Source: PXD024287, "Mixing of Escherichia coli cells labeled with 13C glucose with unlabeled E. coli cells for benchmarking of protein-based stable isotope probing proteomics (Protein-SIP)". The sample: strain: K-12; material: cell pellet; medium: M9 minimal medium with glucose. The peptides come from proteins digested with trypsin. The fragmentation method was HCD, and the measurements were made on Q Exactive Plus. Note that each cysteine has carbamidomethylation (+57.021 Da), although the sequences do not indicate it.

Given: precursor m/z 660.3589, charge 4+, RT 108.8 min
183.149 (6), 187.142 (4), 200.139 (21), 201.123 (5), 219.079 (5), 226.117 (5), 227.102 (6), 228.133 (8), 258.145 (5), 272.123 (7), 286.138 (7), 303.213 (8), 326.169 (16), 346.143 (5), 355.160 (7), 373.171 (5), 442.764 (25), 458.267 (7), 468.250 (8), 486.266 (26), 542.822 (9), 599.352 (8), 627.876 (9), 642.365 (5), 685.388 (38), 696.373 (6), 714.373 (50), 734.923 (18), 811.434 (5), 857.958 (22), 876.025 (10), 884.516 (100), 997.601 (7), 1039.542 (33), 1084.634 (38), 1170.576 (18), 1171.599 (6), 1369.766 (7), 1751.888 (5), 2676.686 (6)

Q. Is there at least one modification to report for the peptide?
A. Negative.

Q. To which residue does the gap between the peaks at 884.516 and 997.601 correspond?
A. The spacing of 113.085 matches leucine or isoleucine (L/I), whose residue mass is 113.084.

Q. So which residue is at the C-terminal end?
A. Arginine, written R.

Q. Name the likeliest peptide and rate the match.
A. SKGNVIDPLDMVDGISLPELLEKR [99%]

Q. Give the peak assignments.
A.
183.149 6 none
187.142 4 none
200.139 21 none
201.123 5 int(IS)
219.079 5 none
226.117 5 none
227.102 6 int(PE)
228.133 8 none
258.145 5 int(EK)
272.123 7 int(VDG)
286.138 7 int(DGI)
303.213 8 y2
326.169 16 int(IDP)
346.143 5 int(DMV)
355.160 7 none
373.171 5 int(DGIS)
442.764 25 y7²⁺
458.267 7 none
468.250 8 b5-H2O
486.266 26 b5
542.822 9 y9²⁺
599.352 8 b6
627.876 9 y11²⁺
642.365 5 none
685.388 38 y12²⁺
696.373 6 b7-H2O
714.373 50 b7
734.923 18 y13²⁺
811.434 5 b8
857.958 22 y15²⁺
876.025 10 none
884.516 100 y7
997.601 7 y8
1039.542 33 b10
1084.634 38 y9
1170.576 18 b11
1171.599 6 none
1369.766 7 y12
1751.888 5 none
2676.686 6 none

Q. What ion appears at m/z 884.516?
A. Peak at m/z 884.516, assigned y7: the last 7 residues (PELLEKR), charge 1+.